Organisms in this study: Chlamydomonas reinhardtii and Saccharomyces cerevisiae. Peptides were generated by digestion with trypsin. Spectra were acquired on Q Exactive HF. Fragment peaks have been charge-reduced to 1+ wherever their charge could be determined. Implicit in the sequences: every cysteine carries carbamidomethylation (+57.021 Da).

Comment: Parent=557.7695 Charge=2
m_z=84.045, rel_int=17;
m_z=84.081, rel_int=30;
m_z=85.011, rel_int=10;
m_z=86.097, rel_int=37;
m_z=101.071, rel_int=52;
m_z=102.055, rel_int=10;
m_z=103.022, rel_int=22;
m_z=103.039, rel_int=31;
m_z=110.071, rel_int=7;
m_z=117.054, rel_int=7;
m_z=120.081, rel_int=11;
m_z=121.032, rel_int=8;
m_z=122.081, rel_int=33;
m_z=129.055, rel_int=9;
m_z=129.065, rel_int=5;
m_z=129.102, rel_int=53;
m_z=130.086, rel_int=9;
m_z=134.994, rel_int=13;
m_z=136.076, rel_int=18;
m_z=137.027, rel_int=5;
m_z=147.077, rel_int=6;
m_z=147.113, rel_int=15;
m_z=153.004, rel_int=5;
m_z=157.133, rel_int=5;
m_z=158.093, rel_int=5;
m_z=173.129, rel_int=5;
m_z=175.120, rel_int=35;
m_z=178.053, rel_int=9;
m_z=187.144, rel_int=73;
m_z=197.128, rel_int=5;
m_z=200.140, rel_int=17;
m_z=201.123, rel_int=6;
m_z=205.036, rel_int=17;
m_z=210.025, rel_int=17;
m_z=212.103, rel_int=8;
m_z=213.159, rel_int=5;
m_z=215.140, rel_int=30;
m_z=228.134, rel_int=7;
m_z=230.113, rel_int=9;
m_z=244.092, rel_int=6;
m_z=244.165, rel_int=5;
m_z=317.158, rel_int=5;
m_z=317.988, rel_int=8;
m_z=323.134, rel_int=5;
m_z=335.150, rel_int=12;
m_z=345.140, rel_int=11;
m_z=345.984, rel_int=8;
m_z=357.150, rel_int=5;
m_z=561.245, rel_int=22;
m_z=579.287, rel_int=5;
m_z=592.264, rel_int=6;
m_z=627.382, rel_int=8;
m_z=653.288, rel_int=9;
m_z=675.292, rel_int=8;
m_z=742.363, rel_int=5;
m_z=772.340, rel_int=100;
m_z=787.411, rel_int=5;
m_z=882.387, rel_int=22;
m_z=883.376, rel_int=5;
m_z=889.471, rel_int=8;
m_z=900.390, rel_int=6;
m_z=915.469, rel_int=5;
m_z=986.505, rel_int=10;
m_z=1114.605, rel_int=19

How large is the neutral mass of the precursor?
It is 1113.524 Da, since (m/z − 1.00728) × 2 gives that value.

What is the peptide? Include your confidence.
TLQPNPECR
Probability correct: 99%

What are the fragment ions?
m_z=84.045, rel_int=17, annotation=Imm-E-H2O;
m_z=84.081, rel_int=30, annotation=?;
m_z=85.011, rel_int=10, annotation=?;
m_z=86.097, rel_int=37, annotation=Imm-L/I;
m_z=101.071, rel_int=52, annotation=Imm-Q;
m_z=102.055, rel_int=10, annotation=Imm-E;
m_z=103.022, rel_int=22, annotation=?;
m_z=103.039, rel_int=31, annotation=?;
m_z=110.071, rel_int=7, annotation=?;
m_z=117.054, rel_int=7, annotation=?;
m_z=120.081, rel_int=11, annotation=?;
m_z=121.032, rel_int=8, annotation=?;
m_z=122.081, rel_int=33, annotation=?;
m_z=129.055, rel_int=9, annotation=?;
m_z=129.065, rel_int=5, annotation=?;
m_z=129.102, rel_int=53, annotation=?;
m_z=130.086, rel_int=9, annotation=?;
m_z=134.994, rel_int=13, annotation=?;
m_z=136.076, rel_int=18, annotation=?;
m_z=137.027, rel_int=5, annotation=?;
m_z=147.077, rel_int=6, annotation=?;
m_z=147.113, rel_int=15, annotation=?;
m_z=153.004, rel_int=5, annotation=?;
m_z=157.133, rel_int=5, annotation=?;
m_z=158.093, rel_int=5, annotation=y1-NH3;
m_z=173.129, rel_int=5, annotation=?;
m_z=175.120, rel_int=35, annotation=y1;
m_z=178.053, rel_int=9, annotation=?;
m_z=187.144, rel_int=73, annotation=a2;
m_z=197.128, rel_int=5, annotation=b2-H2O;
m_z=200.140, rel_int=17, annotation=?;
m_z=201.123, rel_int=6, annotation=?;
m_z=205.036, rel_int=17, annotation=?;
m_z=210.025, rel_int=17, annotation=?;
m_z=212.103, rel_int=8, annotation=?;
m_z=213.159, rel_int=5, annotation=?;
m_z=215.140, rel_int=30, annotation=b2;
m_z=228.134, rel_int=7, annotation=?;
m_z=230.113, rel_int=9, annotation=?;
m_z=244.092, rel_int=6, annotation=?;
m_z=244.165, rel_int=5, annotation=?;
m_z=317.158, rel_int=5, annotation=?;
m_z=317.988, rel_int=8, annotation=?;
m_z=323.134, rel_int=5, annotation=?;
m_z=335.150, rel_int=12, annotation=y2;
m_z=345.140, rel_int=11, annotation=?;
m_z=345.984, rel_int=8, annotation=?;
m_z=357.150, rel_int=5, annotation=?;
m_z=561.245, rel_int=22, annotation=y4;
m_z=579.287, rel_int=5, annotation=?;
m_z=592.264, rel_int=6, annotation=?;
m_z=627.382, rel_int=8, annotation=?;
m_z=653.288, rel_int=9, annotation=?;
m_z=675.292, rel_int=8, annotation=y5;
m_z=742.363, rel_int=5, annotation=?;
m_z=772.340, rel_int=100, annotation=y6;
m_z=787.411, rel_int=5, annotation=?;
m_z=882.387, rel_int=22, annotation=y7-H2O;
m_z=883.376, rel_int=5, annotation=y7-NH3;
m_z=889.471, rel_int=8, annotation=?;
m_z=900.390, rel_int=6, annotation=y7;
m_z=915.469, rel_int=5, annotation=?;
m_z=986.505, rel_int=10, annotation=?;
m_z=1114.605, rel_int=19, annotation=?

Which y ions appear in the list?
y1, y2, y4, y5, y6 and y7.

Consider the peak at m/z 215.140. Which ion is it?
The peak at m/z 215.140 belongs to b2, i.e. the first 2 residues (TL), charge 1+.

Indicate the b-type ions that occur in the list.
b2.

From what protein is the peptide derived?
Phospholipid-transporting ATPase DNF2 (DNF2, Q12675, Saccharomyces cerevisiae), residues 429 to 437.